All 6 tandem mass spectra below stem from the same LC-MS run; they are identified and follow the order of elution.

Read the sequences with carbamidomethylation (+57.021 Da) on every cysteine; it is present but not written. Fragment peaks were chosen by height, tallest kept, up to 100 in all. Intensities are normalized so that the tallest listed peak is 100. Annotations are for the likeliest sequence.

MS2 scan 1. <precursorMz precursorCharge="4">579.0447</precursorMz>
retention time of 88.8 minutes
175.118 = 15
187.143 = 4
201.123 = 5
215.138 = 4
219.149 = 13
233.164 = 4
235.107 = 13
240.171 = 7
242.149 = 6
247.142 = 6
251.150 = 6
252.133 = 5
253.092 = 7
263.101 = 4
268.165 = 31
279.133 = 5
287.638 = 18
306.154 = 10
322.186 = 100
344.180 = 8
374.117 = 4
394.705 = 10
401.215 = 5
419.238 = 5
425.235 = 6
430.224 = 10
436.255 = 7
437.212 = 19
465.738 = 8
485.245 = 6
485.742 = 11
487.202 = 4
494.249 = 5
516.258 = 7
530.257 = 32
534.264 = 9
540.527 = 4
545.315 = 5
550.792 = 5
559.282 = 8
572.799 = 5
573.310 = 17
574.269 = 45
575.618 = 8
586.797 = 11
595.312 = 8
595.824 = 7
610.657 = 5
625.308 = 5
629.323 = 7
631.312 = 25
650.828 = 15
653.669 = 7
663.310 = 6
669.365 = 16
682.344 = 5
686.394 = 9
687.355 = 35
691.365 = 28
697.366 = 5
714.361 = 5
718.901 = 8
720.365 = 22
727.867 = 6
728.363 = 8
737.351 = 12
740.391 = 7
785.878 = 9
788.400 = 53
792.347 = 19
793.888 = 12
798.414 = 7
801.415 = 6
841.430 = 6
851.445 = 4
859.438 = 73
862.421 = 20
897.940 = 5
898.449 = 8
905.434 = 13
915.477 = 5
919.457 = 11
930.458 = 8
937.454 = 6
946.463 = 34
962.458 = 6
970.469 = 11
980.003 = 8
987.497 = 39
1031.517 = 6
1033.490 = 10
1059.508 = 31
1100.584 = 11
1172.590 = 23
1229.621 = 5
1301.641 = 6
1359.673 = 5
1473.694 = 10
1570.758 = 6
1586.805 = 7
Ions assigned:
y(1): 175.118
int TL-28: 187.143
int TL: 215.138
int DF-28: 235.107
int LQ: 242.149
int HL: 251.150
b(3): 252.133
int HD: 253.092
int DF: 263.101
int PGL: 268.165
y(4)(2+): 287.638
int PAH: 306.154
y(2): 322.186
y(5)(2+): 344.180
int DEE: 374.117
y(6)(2+): 394.705
int LPAH: 419.238
y(7)(2+): 430.224
int PGLPA: 436.255
y(3): 437.212
y(8)-18(2+): 485.245
y(8)-17(2+): 485.742
int LDEE: 487.202
y(8)(2+): 494.249
y(18)(4+): 516.258
int PAHLD: 534.264
y(19)(4+): 540.527
y(9)(2+): 550.792
int PGLPAH: 573.310
y(4): 574.269
y(16)(3+): 631.312
int PAHLDE: 663.310
y(5): 687.355
y(19)(3+): 720.365
b(14)(2+): 727.867
b(14)(2+) 13C: 728.363
y(12)(2+): 737.351
y(6): 788.400
y(13)(2+): 793.888
y(7)-18: 841.430
y(7): 859.438
y(14)(2+): 862.421
y(15)(2+): 897.940
y(15)(2+) 13C: 898.449
b(18)-17(2+): 930.458
y(16)-18(2+): 937.454
y(16)(2+): 946.463
y(8)-17: 970.469
y(8): 987.497
y(18)(2+): 1031.517
y(9): 1100.584
y(10): 1229.621
y(12): 1473.694
Best candidate: GPPGLPAHLDEELQATLHDFR
Assignment confidence: 0.99
Modified residues: none

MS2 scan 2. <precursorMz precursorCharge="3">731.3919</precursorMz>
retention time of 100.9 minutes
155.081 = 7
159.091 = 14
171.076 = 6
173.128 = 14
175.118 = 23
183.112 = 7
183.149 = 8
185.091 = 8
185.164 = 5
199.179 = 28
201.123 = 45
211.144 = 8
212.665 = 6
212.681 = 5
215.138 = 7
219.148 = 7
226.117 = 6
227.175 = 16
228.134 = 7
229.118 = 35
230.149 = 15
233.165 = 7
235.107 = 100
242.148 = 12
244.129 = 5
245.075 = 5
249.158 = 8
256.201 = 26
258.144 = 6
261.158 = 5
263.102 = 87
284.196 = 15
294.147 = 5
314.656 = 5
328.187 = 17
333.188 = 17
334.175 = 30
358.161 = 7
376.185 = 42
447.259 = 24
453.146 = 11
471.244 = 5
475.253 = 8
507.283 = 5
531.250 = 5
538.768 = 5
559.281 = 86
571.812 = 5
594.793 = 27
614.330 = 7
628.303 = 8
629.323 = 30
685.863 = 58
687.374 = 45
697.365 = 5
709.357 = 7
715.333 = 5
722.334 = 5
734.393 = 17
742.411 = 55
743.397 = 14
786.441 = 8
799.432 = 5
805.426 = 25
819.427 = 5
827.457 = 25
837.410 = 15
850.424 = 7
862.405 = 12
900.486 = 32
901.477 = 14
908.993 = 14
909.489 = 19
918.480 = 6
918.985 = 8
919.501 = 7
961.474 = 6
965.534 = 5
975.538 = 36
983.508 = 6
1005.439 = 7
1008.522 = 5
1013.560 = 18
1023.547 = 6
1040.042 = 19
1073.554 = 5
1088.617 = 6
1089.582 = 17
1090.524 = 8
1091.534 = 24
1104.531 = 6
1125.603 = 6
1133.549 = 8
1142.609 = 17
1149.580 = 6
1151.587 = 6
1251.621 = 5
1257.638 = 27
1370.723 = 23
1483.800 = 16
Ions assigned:
y(1): 175.118
int II-28: 199.179
int ID-28: 201.123
int II: 227.175
int LN: 228.134
int ID: 229.118
int FL-28: 233.165
a(2): 235.107
int DE: 245.075
int K[Acetyl]I-28: 256.201
int FL: 261.158
b(2): 263.102
int K[Acetyl]I: 284.196
y(3): 333.188
int YK[Acetyl]: 334.175
int IDE: 358.161
b(3): 376.185
int LYK[Acetyl]: 447.259
int IIDE: 471.244
y(9)(2+): 507.283
y(5): 559.281
y(10)(2+): 571.812
y(11)(2+): 629.323
y(12)(2+): 685.863
y(6): 687.374
b(5): 709.357
y(13)(2+): 742.411
y(7): 786.441
y(14)(2+): 827.457
y(8): 900.486
y(15)(2+): 908.993
y(15)(2+) 13C: 909.489
b(7)-17: 918.480
y(16)(2+): 965.534
y(9): 1013.560
y(10): 1142.609
y(11): 1257.638
y(12): 1370.723
y(13): 1483.800
Best candidate: DFLYK[Acetyl]IIDELNVKPEGTR
Assignment confidence: 0.99
Modified residues: acetylation on K5; Protein: Collagen alpha-3(VI) chain (COL6A3, P12111)

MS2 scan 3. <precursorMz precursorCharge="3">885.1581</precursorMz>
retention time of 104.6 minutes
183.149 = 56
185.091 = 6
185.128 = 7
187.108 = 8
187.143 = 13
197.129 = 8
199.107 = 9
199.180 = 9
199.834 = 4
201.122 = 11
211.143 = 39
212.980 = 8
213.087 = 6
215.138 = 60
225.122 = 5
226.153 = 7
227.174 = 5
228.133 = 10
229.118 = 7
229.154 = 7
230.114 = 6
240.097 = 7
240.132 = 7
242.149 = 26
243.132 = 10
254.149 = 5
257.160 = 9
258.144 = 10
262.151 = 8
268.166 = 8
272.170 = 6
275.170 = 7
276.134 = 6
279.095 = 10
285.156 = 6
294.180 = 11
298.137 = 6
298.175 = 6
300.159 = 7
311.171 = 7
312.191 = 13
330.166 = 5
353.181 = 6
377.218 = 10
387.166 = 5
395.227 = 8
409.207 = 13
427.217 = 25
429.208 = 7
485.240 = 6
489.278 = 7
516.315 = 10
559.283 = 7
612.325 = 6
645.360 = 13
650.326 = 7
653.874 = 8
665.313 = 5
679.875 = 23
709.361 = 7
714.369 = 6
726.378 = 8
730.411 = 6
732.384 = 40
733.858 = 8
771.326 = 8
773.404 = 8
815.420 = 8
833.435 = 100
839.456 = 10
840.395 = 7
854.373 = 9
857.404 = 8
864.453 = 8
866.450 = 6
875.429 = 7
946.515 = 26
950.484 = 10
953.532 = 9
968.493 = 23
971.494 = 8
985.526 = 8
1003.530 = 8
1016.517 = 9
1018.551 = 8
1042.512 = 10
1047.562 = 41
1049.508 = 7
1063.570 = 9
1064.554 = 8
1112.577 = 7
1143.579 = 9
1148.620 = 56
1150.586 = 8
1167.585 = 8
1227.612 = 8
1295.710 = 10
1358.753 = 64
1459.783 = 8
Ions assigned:
int LP-28: 183.149
int PS: 185.091
int TP: 199.107
int LL-28: 199.180
int SL: 201.122
int LP: 211.143
a(2): 215.138
b(2)-18: 225.122
int LL: 227.174
int QI: 242.149
b(2): 243.132
y(2)-18: 257.160
y(2)-17: 258.144
y(2): 275.170
int LPS: 298.175
a(3): 312.191
int SLE: 330.166
b(4)-18: 409.207
b(4): 427.217
int EQK[Carbamyl]: 429.208
y(4): 516.315
y(5): 645.360
y(12)(2+): 679.875
y(6)-18: 714.369
int PSLEQK[Carbamyl]: 726.378
y(13)(2+): 730.411
y(6): 732.384
y(7)-18: 815.420
y(7): 833.435
y(8): 946.515
b(8)-18: 950.484
b(8): 968.493
y(9): 1047.562
b(9)-18: 1063.570
b(9)-17: 1064.554
y(10): 1148.620
b(11): 1295.710
y(12): 1358.753
y(13): 1459.783
Best candidate: ELPSLEQK[Carbamyl]LLTPITTLTSEQIQK
Assignment confidence: 0.98
Modified residues: carbamylation on K8; Protein: Collagen alpha-3(VI) chain (COL6A3, P12111)

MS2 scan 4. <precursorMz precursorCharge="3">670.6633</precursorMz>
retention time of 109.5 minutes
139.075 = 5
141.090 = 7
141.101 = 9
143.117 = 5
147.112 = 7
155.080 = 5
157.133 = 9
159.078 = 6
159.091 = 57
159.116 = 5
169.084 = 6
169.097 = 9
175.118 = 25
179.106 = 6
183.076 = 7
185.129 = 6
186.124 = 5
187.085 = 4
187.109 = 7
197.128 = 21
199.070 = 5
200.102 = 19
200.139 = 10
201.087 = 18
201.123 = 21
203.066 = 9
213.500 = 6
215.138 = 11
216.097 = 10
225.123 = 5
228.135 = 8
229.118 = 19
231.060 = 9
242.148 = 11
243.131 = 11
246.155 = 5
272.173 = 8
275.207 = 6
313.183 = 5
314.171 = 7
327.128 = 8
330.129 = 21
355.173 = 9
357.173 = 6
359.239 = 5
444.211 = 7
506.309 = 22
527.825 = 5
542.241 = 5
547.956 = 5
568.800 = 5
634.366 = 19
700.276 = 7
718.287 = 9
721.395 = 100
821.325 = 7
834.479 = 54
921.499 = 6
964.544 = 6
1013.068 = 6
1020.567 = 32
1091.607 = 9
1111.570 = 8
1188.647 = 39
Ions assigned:
int PA-28: 141.101
int LA-28: 157.133
immonium W: 159.091
int PA: 169.097
y(1): 175.118
int LA: 185.129
int IS: 201.123
a(2): 203.066
int SQ: 216.097
int VE: 229.118
b(2): 231.060
y(2): 246.155
b(3): 330.129
int PAW: 355.173
y(3): 359.239
y(4): 506.309
y(5): 634.366
y(6): 721.395
b(7): 821.325
y(7): 834.479
y(8): 1020.567
y(9): 1091.607
y(10): 1188.647
Best candidate: DDVESQFPAWISQFLAR isolated at M+1
Assignment confidence: 0.90
Modified residues: none; Protein: SUN domain-containing protein 2 (SUN2, Q9UH99)

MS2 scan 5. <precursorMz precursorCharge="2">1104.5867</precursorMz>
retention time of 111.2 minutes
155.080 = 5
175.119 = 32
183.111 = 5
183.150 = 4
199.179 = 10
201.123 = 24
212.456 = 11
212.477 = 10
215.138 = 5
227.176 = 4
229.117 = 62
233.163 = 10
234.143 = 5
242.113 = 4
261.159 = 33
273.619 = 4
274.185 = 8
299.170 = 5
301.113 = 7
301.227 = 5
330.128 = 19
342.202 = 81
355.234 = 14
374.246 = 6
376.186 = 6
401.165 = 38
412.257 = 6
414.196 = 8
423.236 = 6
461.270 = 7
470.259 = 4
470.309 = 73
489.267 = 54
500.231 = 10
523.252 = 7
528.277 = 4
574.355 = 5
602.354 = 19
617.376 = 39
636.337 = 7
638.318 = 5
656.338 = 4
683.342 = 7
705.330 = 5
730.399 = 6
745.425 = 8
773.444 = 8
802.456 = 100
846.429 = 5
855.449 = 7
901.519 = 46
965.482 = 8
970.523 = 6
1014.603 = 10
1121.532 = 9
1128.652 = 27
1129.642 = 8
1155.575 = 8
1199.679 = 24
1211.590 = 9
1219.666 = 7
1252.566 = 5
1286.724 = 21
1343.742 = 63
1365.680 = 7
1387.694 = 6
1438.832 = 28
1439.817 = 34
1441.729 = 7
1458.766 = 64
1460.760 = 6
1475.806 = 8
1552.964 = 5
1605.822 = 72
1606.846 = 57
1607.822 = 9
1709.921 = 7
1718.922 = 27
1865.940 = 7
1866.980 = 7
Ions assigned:
y(1): 175.119
int IL-28: 199.179
a(2): 201.123
int IL: 227.176
b(2): 229.117
int LF-28: 233.163
int LF: 261.159
y(2): 274.185
int ANL: 299.170
b(3): 342.202
int ILF: 374.246
int LFD: 376.186
y(4): 470.309
b(4): 489.267
int FLFD: 523.252
a(5): 574.355
b(5): 602.354
y(5): 617.376
y(6): 745.425
y(7): 802.456
b(7)-18: 846.429
y(8): 901.519
y(9): 1014.603
y(10): 1128.652
y(11): 1199.679
y(12): 1286.724
y(13): 1343.742
y(14)-17: 1441.729
y(14): 1458.766
y(15): 1605.822
y(16): 1718.922
Best candidate: DILFLFDGSANLVGQFPVVR isolated at M+1
Assignment confidence: 0.90
Modified residues: none; Protein: Collagen alpha-3(VI) chain (COL6A3, P12111)

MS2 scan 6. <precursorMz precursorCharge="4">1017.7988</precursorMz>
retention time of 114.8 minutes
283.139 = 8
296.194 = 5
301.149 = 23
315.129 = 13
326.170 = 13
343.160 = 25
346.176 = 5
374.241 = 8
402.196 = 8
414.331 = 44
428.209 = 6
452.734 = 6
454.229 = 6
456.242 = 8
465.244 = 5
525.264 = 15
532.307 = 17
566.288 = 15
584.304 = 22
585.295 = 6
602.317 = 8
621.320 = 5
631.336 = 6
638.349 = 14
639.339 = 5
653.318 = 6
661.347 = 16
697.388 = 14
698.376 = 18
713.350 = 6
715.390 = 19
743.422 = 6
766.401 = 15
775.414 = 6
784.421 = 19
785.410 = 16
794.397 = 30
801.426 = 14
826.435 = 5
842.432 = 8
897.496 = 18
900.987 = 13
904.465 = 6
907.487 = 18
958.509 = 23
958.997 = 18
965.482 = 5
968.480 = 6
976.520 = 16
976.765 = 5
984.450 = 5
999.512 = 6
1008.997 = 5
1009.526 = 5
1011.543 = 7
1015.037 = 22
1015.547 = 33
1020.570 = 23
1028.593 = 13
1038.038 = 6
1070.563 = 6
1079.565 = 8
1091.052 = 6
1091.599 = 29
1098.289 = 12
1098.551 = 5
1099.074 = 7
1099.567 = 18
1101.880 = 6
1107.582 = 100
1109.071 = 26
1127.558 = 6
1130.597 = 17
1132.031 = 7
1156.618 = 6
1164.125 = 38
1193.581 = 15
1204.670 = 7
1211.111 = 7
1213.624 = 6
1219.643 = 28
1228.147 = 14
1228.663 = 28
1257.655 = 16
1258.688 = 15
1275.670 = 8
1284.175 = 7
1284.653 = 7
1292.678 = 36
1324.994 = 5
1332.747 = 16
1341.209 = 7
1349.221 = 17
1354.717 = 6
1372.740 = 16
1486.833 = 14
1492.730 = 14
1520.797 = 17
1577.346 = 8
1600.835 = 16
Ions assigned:
b(3)-18: 283.139
b(3): 301.149
int IND: 343.160
y(3): 374.241
b(4): 402.196
int IIND: 456.242
y(5): 532.307
b(6)-18: 584.304
b(6)-17: 585.295
b(6): 602.317
y(17)(3+): 639.339
y(6): 661.347
b(7)-18: 697.388
b(7)-17: 698.376
b(7): 715.390
y(13)(2+): 743.422
b(8)-18: 784.421
b(8)-17: 785.410
b(9)-18: 897.496
y(16)(2+): 900.987
y(17)(2+): 958.509
y(9)-18: 999.512
y(18)(2+): 1015.037
y(18)(2+) 13C: 1015.547
b(10): 1028.593
y(19)-17(2+): 1070.563
y(20)-17(2+): 1099.074
y(20)-17(2+) 13C: 1099.567
y(20)(2+): 1107.582
y(10): 1130.597
y(21)(2+): 1164.125
y(22)-17(2+): 1219.643
y(22)(2+): 1228.147
b(12): 1257.655
y(11): 1258.688
y(23)-17(2+): 1284.175
y(23)(2+): 1292.678
y(24)(2+): 1349.221
y(12)-18: 1354.717
y(12): 1372.740
y(14): 1600.835
Best candidate: NSVTSLLSIINDLLEQLGQLDTVDLNKLNEIEGTLNK isolated at M+1
Assignment confidence: 0.90
Modified residues: none; Protein: Laminin subunit gamma-1 (LAMC1, P11047)

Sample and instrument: This sample is of Homo sapiens origin. Digestion enzyme: trypsin. How were the ions fragmented? By HCD.